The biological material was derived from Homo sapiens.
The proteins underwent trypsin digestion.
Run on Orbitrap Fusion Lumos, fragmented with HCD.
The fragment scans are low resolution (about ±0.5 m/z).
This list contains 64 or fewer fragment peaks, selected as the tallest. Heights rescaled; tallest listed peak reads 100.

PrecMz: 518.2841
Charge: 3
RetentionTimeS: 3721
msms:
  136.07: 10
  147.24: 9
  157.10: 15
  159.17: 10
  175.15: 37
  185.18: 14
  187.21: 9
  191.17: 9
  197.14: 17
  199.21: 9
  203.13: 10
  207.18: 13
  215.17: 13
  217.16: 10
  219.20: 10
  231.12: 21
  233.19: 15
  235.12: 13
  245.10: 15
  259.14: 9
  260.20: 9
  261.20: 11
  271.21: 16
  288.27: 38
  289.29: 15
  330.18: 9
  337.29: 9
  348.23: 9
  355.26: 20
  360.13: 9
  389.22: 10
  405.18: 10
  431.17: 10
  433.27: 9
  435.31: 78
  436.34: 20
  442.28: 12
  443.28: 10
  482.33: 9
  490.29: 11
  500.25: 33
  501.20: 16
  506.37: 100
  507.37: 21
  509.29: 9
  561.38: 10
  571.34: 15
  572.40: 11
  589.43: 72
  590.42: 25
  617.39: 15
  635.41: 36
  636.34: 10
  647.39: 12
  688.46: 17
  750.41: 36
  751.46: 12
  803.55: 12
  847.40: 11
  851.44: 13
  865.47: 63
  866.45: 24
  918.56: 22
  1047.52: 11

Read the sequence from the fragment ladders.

Precursor m/z 518.2841, charge 3+, neutral mass 1551.830 Da.

y ladder, starting at 19.018 for water plus a proton, read from the C-terminus:
y1 175.15: +156.13 = R
y2 288.27: +113.12 = L/I
y3 435.31: +147.04 = F
y4 506.37: +71.06 = A
y5 635.41: +129.04 = E
y6 750.41: +115.00 = D
y7 865.47: +115.06 = D
Last y -> MH+ (whole peptide): 687.37 = a gap (residues unknown)

b fragments, read from the N-terminus, starting with one proton (1.007):
b(n) 355.26: +354.25 = a gap (residues unknown)
b(n) 442.28: +87.02 = S
b(n) 589.43: +147.15 = F
b(n) 688.46: +99.03 = V
b(n) 803.55: +115.09 = D
b(n) 918.56: +115.01 = D
b(n) 1047.52: +128.96 = E

That gives [354.25 Da]SFVDDEAFLR; these steps do not settle the rest. L stands for leucine or isoleucine, which have the same mass.

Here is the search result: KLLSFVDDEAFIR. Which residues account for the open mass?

354.25: KLL, 354.263 by calculation
Total: 1551.830 Da calculated, 1551.830 Da from the precursor.

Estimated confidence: 99%
What each peak is:
175.15 y1
271.21 y2-17
288.27 y2
337.29 b3-18
355.26 b3
433.27 y7^2+
435.31 y3
436.34 y3 isotope
442.28 b4
506.37 y4
507.37 y4 isotope
589.43 b5
590.42 b5 isotope
617.39 y5-18
635.41 y5
636.34 y5 isotope
688.46 b6
750.41 y6
751.46 y6 isotope
803.55 b7
865.47 y7
866.45 y7 isotope
918.56 b8
1047.52 b9